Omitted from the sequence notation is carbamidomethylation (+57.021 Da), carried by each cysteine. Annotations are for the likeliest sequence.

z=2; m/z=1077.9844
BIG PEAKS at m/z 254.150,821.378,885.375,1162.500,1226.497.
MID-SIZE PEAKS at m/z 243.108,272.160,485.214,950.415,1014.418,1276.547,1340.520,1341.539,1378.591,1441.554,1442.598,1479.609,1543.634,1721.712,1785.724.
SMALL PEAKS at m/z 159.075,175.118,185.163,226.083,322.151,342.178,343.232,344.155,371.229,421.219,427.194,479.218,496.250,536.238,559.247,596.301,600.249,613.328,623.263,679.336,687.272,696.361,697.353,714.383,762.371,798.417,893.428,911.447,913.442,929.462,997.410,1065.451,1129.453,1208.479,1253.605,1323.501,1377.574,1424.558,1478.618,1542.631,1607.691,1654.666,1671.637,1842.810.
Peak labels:
y1+ +R 175.118
y2+ +M(+15.99) 322.151
y3+ +Y 485.214
y4+ +D 600.249
y5+ +S 687.272
y7+ +PT 885.375
y8+ +E 1014.418
y9+ +D 1129.453
y10+ +P 1226.497
y11+ +N 1340.520
y13+ +TT 1542.631
b2+ +AS 159.075
b3+ +L 272.160
b4+ +V 371.229
b6+ +NQ 613.328
b7+ +T 714.383
b9+ +TN 929.462
y3-CH4SO+ 421.219
y7-CH4SO+ 821.378
y8-CH4SO+ 950.415
y9-CH4SO+ 1065.451
y10-CH4SO+ 1162.500
y10-H2O+ 1208.479
y11-CH4SO+ 1276.547
y11-NH3+ 1323.501
y12-NH3+ 1424.558
b3-H2O+ 254.150
b6-NH3+ 596.301
b7-H2O+ 696.361
b7-NH3+ 697.353
b9-H2O+ 911.447
a4+ 343.232
internal NQ 243.108
internal VNQ 342.178
internal NQT 344.155
Assignment: ASLVNQTTNPDEPTSDYM(+15.99)R
Certainty: 99%
PTMs: oxidation on M18
Formula: C88H139N25O36S
Bond coverage: 15 of 18
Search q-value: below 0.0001
Species: Sordaria macrospora
Precursor neutral mass: 2153.954 Da
Order not shown by the fragments: A1-S2, N5-Q6, P13-T14

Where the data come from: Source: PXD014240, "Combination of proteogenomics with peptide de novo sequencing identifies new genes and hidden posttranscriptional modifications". This one is from Sordaria macrospora. Sample conditions: strain: R19027 (wild type); genotype: wild type; genome: PRJNA391581; material: mycelium; time: 7 days; medium: BMM liquid medium; method: trypsin digestion, pH 8. The protein sample was treated with trypsin for digestion.